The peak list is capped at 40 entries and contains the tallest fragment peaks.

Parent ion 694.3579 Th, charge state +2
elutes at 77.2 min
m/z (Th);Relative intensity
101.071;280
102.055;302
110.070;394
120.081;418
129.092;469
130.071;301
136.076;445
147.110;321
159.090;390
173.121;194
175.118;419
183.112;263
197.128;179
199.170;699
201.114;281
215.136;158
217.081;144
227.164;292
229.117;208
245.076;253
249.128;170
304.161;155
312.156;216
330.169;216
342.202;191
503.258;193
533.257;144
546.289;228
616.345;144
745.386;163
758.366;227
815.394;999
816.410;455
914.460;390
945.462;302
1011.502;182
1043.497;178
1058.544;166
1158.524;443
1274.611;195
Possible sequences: {"ISELEAELAEQR": "confident, 99%"}
PTMs: none | Elemental formula: C58H98N16O23 | Monoisotopic mass: 1386.6991 Da | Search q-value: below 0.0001 | Protein match: Huntingtin-interacting protein 1 (HIP1, A0A8V1AKR3)
Peak labels: y1 (175.118); y4 (503.258); y5 (616.345); y6 (745.386); y7 (816.410); y8 (945.462); y9 (1058.544); y11 (1274.611); b3 (330.169); b2-H2O (183.112); b3-H2O (312.156); imm. Q (101.071); imm. E (102.055)

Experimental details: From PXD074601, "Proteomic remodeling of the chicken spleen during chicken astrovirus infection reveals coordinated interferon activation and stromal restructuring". The sample was taken from Gallus gallus. Proteins were digested with trypsin. The mass spectrometer used for acquisition was Q Exactive.